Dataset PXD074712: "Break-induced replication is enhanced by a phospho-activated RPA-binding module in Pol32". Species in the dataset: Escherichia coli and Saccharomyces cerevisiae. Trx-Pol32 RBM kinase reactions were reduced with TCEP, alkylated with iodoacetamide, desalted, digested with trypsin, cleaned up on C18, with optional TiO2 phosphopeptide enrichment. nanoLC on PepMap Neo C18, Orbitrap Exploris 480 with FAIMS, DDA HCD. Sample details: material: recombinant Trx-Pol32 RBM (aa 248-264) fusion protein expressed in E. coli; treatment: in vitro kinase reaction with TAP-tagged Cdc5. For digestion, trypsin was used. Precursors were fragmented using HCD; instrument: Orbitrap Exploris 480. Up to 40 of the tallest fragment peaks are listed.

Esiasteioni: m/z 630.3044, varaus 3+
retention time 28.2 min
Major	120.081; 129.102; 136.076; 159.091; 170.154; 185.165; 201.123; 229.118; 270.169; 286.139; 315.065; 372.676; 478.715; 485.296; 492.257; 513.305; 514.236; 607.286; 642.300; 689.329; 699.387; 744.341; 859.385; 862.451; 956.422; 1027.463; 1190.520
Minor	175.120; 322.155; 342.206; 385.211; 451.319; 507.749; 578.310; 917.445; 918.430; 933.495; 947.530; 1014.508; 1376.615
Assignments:
175.120  y1
492.257  y4
607.286  y5
744.341  y6
372.676  y6++
859.385  y7
956.422  y8
478.715  y8++
1027.463  y9
514.236  y9++
1190.520  y10
1376.615  y11
513.305  b5
699.387  b6
862.451  b7
933.495  b8
201.123  internal-EV-CO
229.118  internal-EV
286.139  internal-GEV
385.211  internal-GEVV
136.076  immonium Y
159.091  immonium W
Suggested sequence: KGEVVWYAPDHDYGPR
Match confidence: near certain, 99%
Elemental formula: C87H121N23O25; Theoretical neutral mass: 1887.8904 Da; Mass error: +0.5 ppm; Cleavages seen: 9 of 15; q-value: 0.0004; Taxon: Escherichia coli